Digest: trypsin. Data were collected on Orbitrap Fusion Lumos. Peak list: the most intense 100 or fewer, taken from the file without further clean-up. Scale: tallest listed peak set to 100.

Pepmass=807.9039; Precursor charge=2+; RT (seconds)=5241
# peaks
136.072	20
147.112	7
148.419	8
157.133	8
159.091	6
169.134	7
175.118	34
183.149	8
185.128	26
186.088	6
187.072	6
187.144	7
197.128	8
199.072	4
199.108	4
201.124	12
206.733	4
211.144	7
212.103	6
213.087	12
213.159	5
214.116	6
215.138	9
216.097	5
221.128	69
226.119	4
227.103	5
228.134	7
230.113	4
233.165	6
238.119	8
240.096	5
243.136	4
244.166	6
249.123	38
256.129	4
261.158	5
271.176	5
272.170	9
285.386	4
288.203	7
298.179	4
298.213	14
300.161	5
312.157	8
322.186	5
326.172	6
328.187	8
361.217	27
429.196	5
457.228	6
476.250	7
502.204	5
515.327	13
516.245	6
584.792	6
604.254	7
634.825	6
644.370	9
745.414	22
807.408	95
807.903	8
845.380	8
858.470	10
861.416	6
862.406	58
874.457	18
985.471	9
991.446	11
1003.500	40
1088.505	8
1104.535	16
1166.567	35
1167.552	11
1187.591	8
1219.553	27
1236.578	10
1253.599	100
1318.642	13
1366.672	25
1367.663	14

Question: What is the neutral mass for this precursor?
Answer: It is 1613.793 Da, since (m/z − 1.00728) × 2 gives that value.

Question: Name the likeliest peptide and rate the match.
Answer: TFISYEETENILR (prob. 0.99)

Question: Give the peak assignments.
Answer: y1 (175.118) | int IS (201.124) | a2 (221.128) | int NI (228.134) | int FI-CO (233.165) | b2 (249.123) | int FI (261.158) | y2-NH3 (271.176) | y2 (288.203) | y4 (515.327) | y5 (644.370) | y6 (745.414) | precursor(2+) (807.903) | y7 (874.457) | y8 (1003.500) | y9 (1166.567) | y10-NH3 (1236.578) | y10 (1253.599) | y11 (1366.672)
Probably mixed in: AILVDLEPGTMDSVR [z=2] - b2 (185.128) | b3 (298.213) | y3 (361.217) | y8 (862.406) | y9 (991.446) | y10 (1104.535) | y11 (1219.553)